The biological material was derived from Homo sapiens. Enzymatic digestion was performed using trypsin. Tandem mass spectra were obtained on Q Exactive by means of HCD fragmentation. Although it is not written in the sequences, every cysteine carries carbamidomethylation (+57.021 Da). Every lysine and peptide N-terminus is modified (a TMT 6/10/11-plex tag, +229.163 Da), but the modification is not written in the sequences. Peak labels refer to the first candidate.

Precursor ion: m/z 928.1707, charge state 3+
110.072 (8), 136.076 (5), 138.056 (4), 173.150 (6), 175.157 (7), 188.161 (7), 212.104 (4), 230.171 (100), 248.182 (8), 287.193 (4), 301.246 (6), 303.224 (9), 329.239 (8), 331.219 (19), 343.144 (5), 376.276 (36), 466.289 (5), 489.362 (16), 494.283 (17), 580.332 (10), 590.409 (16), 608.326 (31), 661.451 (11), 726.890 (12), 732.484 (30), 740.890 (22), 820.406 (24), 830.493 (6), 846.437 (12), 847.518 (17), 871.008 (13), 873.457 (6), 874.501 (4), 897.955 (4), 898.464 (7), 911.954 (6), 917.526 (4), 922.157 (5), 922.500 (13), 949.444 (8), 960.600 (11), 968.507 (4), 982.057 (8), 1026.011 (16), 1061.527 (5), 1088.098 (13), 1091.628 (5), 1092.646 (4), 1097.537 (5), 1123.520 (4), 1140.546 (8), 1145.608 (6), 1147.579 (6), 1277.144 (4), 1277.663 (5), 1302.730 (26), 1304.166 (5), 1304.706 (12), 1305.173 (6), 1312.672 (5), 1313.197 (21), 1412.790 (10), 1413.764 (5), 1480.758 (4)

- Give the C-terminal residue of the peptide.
  Residue: lysine (K).

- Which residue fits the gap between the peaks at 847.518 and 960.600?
  The residue matching the gap of 113.082 is leucine or isoleucine (L/I), residue mass 113.084.

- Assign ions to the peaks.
  376.276 y(1) +K | 489.362 y(2) +L | 590.409 y(3) +T | 661.451 y(4) +A | 732.484 y(5) +A | 847.518 y(6) +D | 960.600 y(7) +I | 1091.628 y(8) +M | 1302.730 y(10) +PN | 830.493 y(11)^2+ +K | 917.526 y(13)^2+ +SS | 982.057 y(14)^2+ +E | 1088.098 y(16)^2+ +PD | 331.219 b(1) +T | 494.283 b(2) +Y | 608.326 b(3) +N | 820.406 b(5) +PD | 949.444 b(6) +E | 1123.520 b(8) +SS | 1480.758 b(9) +K | 740.890 b(9)^2+ | 846.437 b(11)^2+ +PN | 911.954 b(12)^2+ +M | 968.507 b(13)^2+ +I | 1026.011 b(14)^2+ +D | 1061.527 b(15)^2+ +A | 1147.579 b(17)^2+ +AT | 287.193 y(3)-17^2+ | 303.224 a(1) | 466.289 a(2) | 580.332 a(3) | 922.157 prec-18^3+ | 922.500 prec-17^3+ | 212.104 internal-NP | 343.144 internal-PNM | 873.457 internal-PDESSK | 136.076 imm(Y) | 230.171 intact tag

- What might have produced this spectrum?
  TYNPDESSKPNMIDAATLK (confidence 0.99)

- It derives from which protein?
  Fibrinogen gamma chain (FGG, P02679), residues 93 to 111.

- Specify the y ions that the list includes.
  y1, y2, y3, y4, y5, y6, y7, y8, y10, y11, y13, y14 and y16.

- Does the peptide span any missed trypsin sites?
  It has none.

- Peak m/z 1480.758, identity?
  At m/z 1480.758 the ion is b(9), which denotes the first 9 residues (TYNPDESSK), charge 1+.